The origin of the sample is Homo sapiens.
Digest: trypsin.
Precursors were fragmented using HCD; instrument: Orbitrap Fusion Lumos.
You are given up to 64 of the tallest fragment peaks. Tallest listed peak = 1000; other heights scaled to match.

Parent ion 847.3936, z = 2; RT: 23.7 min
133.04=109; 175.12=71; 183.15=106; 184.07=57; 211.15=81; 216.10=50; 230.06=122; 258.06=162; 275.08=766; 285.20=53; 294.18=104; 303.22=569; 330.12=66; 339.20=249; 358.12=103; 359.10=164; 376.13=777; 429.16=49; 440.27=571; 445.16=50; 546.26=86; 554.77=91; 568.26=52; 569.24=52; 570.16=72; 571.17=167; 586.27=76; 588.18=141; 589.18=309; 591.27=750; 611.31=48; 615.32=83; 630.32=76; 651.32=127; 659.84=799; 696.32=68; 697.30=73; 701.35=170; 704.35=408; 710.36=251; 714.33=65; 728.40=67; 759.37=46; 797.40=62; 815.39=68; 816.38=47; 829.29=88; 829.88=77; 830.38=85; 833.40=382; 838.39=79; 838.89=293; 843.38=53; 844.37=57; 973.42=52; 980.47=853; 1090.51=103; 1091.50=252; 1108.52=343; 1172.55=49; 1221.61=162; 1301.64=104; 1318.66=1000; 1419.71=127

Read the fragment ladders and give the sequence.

The precursor ion at m/z 847.3936 carries charge 2+, so its neutral mass is 1692.773 Da.

Reading from the C-terminal end, the y series starts at water plus a proton (19.018):
y2 303.22: +284.20 = a gap, perhaps K + R
y3 440.27: +137.05 = H
y4 591.27: +151.00 = C(+47.98)
y5 704.35: +113.08 = L/I
y6 833.40: +129.05 = E
y7 980.47: +147.07 = F
y8 1108.52: +128.05 = Q
y9 1221.61: +113.09 = L/I
y10 1318.66: +97.05 = P
y11 1419.71: +101.05 = T
Between the last y ion and the whole peptide (MH+): 274.07 = a gap, perhaps C(+57.02) + N

Series: b; read from: N-terminus; start: a proton (1.007):
b2 275.08: +274.07 = a gap, perhaps C(+57.02) + N
b3 376.13: +101.05 = T
b5 586.27: +210.14 = a gap, perhaps L/I + P
b6 714.33: +128.06 = Q

So far the sequence reads {274.07}TPLQFELC(+47.98)H{284.20}, with masses in place of the unread parts. L is written for L/I.

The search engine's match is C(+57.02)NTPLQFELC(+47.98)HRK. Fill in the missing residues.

- C(+57.02)N: calculated 274.074, observed 274.07
- RK: calculated 284.196, observed 284.20
The peptide's calculated mass is 1692.771 Da.

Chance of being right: 0.90
Interpreted peaks:
| m/z | ion |
|---|---|
| 1318.66 | y10 |
| 980.47 | y7 |
| 659.84 | y10++ |
| 376.13 | b3 |
| 275.08 | b2 |
| 591.27 | y4 |
| 440.27 | y3 |
| 303.22 | y2 |
| 704.35 | y5 |
| 833.40 | y6 |
| 1108.52 | y8 |
| 838.89 | prec-NH3++ |
| 1091.50 | y8-NH3 |
| 710.36 | y11++ |
| 339.20 | internal-PLQ |
| 701.35 | y11-H2O++ |
| 359.10 | b3-NH3 |
| 1221.61 | y9 |
| 258.06 | b2-NH3 |
| 1419.71 | y11 |
| 651.32 | y10-NH3++ |
| 133.04 | a1 |
| 183.15 | internal-PL-CO |
| 1301.64 | y10-NH3 |
| 1090.51 | y8-H2O |
| 358.12 | b3-H2O |
| 554.77 | y8++ |
| 546.26 | y8-NH3++ |
| 615.32 | internal-PLQFE |
| 211.15 | internal-PL |
| 838.39 | prec-H2O++ |
| 586.27 | b5 |
| 697.30 | b6-NH3 |
| 815.39 | y6-H2O |
| 696.32 | b6-H2O |
| 728.40 | internal-PLQFEL |
| 714.33 | b6 |
| 844.37 | b7-NH3 |
| 843.38 | b7-H2O |
| 285.20 | y2-H2O |
| 973.42 | b8-NH3 |
| 569.24 | b5-NH3 |
| 568.26 | b5-H2O |
| 216.10 | internal-NT |
| 445.16 | internal-C(+47.98)HR |
| 611.31 | y9++ |